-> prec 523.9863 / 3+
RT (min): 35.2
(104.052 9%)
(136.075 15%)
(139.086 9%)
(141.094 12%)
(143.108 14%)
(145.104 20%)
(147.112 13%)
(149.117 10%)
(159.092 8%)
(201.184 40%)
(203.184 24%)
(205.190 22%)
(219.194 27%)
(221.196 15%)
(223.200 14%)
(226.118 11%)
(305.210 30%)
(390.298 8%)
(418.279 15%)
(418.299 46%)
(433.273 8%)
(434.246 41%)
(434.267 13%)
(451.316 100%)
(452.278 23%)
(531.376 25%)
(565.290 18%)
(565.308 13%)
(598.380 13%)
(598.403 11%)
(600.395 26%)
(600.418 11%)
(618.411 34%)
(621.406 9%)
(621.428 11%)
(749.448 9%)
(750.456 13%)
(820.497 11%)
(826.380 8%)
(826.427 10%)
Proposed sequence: [iTRAQ8plex]-ILSMAEGIK[iTRAQ8plex] (confidence 99%)
Modified residues: an iTRAQ 8-plex tag on the N-terminus and an iTRAQ 8-plex tag on K9
Monoisotopic mass: 1568.9421 Da
Explained intensity: 42%
Precursor neutral mass: 1568.937 Da
Order not shown by the fragments: G7-I8
Peaks accounted for: {"451.32": "y1", "418.30": "b1", "618.41": "b3", "305.21": "tag ion", "600.40": "b3-H2O", "531.38": "b2", "750.46": "y4", "820.50": "b5", "621.43": "y3", "104.05": "imm. M", "749.45": "b4", "390.30": "a1"}

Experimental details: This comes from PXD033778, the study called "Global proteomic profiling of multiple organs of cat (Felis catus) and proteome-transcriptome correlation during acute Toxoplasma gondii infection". The sample originates from Felis catus. Recorded for this sample: time: 7 days post-infection. The peptides come from proteins digested with trypsin. Instrument: TripleTOF 5600.